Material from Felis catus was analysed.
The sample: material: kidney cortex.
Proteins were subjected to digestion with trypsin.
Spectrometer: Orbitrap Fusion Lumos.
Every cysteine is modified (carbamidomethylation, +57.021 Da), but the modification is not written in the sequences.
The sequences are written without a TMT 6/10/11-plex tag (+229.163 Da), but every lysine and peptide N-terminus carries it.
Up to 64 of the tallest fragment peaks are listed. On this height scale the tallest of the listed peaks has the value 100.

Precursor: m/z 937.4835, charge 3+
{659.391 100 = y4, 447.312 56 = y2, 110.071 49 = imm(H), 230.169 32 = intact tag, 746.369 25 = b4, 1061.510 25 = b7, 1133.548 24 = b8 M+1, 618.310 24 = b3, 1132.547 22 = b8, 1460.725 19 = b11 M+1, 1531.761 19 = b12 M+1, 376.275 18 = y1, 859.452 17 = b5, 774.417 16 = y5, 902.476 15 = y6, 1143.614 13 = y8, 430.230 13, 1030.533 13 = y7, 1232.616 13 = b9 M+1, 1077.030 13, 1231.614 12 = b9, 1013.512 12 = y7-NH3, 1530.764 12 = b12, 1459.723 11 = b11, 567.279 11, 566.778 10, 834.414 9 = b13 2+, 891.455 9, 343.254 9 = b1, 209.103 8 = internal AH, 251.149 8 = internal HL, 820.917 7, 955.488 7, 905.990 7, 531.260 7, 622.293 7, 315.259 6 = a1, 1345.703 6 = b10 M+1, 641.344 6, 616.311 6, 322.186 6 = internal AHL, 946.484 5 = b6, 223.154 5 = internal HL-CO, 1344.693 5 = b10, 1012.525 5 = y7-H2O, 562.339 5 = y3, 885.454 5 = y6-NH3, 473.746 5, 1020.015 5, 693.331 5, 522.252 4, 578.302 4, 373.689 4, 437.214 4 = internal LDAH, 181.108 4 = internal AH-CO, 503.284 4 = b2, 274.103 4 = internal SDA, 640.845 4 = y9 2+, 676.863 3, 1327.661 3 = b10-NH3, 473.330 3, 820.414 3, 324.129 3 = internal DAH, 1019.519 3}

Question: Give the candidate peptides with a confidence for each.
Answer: {"ICDQISDAVLDAHLQQDPDAK": 0.99}

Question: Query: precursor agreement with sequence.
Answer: Against the calculated m/z of 937.4847, the error is -1.3 ppm.